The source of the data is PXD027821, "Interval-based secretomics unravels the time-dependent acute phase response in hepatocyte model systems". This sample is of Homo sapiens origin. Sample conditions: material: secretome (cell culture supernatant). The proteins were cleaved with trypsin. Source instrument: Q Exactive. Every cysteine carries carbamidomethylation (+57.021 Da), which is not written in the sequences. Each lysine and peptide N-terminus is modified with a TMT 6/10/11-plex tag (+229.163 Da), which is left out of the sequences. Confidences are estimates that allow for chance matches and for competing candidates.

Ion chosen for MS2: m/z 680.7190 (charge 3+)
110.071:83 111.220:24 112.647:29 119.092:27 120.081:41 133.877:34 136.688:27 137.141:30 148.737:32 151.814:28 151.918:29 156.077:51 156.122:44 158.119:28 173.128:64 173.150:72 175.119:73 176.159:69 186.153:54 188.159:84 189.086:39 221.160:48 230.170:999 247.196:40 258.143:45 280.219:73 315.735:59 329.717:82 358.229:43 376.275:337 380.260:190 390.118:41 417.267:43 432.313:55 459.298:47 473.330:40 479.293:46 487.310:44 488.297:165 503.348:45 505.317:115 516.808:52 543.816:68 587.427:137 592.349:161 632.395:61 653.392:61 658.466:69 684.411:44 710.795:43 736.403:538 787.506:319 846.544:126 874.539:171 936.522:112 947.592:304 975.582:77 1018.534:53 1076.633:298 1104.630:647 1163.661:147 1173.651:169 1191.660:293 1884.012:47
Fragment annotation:
y1	376.275
y2	505.317
y3	592.349
y5	736.403
y7	936.522
b1	587.427
b2	658.466
b3	787.506
b4	874.539
b5	975.582
b5 2+	488.297
b6	1104.630
b7	1191.660
y2-H2O	487.310
b5-H2O 2+	479.293
b6-H2O 2+	543.816
b7-H2O	1173.651
a4	846.544
a5	947.592
a6	1076.633
a7	1163.661
int. ST	189.086
int. SIG	258.143
whole tag	230.170
Leading candidate: KAESTESIGSSEK
Estimated confidence: almost certain
Mods: only the fixed ones
Theoretical neutral mass: 2039.1355 Da
Share of listed intensity explained: 72%
Bond coverage: 11 of 12
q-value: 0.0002
Taxon: Homo sapiens
Measured neutral mass: 2039.135 Da
Stretches of unproven order: G9-S10